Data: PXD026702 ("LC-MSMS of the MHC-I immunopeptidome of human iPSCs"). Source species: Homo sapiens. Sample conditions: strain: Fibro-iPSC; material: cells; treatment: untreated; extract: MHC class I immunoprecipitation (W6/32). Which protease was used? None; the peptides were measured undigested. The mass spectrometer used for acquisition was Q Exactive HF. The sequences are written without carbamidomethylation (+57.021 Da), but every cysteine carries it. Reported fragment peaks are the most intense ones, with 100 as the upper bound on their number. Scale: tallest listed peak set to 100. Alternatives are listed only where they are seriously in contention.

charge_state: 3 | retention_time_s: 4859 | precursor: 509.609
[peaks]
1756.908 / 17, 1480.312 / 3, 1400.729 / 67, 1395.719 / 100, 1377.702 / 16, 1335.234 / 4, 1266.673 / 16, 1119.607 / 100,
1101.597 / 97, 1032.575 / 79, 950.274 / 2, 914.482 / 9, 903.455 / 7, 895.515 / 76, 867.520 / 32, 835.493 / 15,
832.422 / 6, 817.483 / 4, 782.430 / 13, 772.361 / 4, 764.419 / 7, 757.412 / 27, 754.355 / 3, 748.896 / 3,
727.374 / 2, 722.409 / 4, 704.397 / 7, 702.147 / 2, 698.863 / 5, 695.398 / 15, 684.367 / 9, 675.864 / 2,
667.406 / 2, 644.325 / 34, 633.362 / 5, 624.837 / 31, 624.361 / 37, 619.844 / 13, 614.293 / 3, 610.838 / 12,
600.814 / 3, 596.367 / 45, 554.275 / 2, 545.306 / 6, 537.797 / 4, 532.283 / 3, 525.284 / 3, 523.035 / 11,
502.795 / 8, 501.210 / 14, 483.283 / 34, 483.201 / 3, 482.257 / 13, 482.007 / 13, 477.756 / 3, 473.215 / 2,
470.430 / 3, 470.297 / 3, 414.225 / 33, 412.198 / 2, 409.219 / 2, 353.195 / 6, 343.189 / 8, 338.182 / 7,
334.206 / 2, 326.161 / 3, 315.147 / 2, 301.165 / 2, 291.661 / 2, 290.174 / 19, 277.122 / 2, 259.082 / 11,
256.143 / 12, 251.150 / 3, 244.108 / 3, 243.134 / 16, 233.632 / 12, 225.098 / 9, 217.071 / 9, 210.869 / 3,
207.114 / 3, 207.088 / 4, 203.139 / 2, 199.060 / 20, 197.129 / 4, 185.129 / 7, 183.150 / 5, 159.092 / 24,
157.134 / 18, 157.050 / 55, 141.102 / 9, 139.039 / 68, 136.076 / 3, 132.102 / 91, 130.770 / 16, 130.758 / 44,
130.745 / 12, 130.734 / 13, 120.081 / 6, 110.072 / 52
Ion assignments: b10 (1119.607), b12 (1395.719), b10-H2O (1101.597), y1 (132.102), b9 (1032.575), b8 (895.515), imm H (110.072), a5 (596.367), b5 (624.361), b3 (414.225), a8 (867.520), b11-H2O++ (624.837), imm W (159.092), internal IA-CO (157.134), y2-H2O (243.134), b12-H2O (1377.702), b11 (1266.673), b6 (695.398), internal HSFE (501.210), b7 (782.430), b4++ (256.143), internal HS (225.098), b2 (343.189), internal SIH (338.182), b7-H2O (764.419), internal IA (185.129), y8 (903.455), y7 (832.422), imm F (120.081), internal HS-H2O (207.088), internal IH (251.150), b2-NH3 (326.161), y5-H2O (614.293), y6-H2O (727.374), internal ASIH (409.219), a6 (667.406)
Peptide: WRAPIASIHSFEL
Probability: 0.99
PTMs: none | Molecular formula: C72H107N19O18 | From protein: Protein AF1q (MLLT11, Q13015) | Protein positions: 75-87 | Species: Homo sapiens | Neutral mass: 1525.805 Da